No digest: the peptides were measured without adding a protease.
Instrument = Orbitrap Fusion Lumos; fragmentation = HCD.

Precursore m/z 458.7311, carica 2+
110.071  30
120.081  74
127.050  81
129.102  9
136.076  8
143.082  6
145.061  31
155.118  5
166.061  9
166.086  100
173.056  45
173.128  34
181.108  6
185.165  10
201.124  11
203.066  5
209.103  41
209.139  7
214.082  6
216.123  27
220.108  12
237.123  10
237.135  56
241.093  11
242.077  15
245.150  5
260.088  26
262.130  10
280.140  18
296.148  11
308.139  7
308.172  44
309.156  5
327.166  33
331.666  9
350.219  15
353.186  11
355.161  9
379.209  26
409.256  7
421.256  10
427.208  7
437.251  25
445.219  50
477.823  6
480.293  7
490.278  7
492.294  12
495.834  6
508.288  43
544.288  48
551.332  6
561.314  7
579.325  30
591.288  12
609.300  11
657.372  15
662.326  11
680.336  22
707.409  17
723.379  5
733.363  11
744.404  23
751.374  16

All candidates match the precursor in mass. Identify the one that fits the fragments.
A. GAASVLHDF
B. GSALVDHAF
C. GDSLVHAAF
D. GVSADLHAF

Choice C (GDSLVHAAF). The b and y ions that match come to 2 for A, 5 for B, 11 for C and 4 for D.

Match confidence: 99%
Annotated peaks:
166.09 y(1)
120.08 imm(F)
237.14 internal-VH
445.22 y(4)
544.29 y(5)
173.06 b(2)
308.17 internal-VHA
209.10 internal-HA
173.13 internal-SL-CO
145.06 a(2)
110.07 imm(H)
379.21 internal-VHAA
260.09 b(3)
437.25 internal-SLVH
744.40 y(7)
680.34 b(7)
280.14 internal-HAA
751.37 b(8)
657.37 y(6)
350.22 internal-LVH
242.08 b(3)-H2O
591.29 b(6)-H2O
201.12 internal-SL
296.15 b(6)-H2O^2
733.36 b(8)-H2O
609.30 b(6)
662.33 b(7)-H2O
421.26 internal-LVHA
237.12 y(2)
355.16 b(4)-H2O
331.67 b(7)-H2O^2
427.21 y(4)-H2O
209.14 internal-VH-CO
143.08 internal-AA
181.11 internal-HA-CO
203.07 internal-DS
723.38 a(8)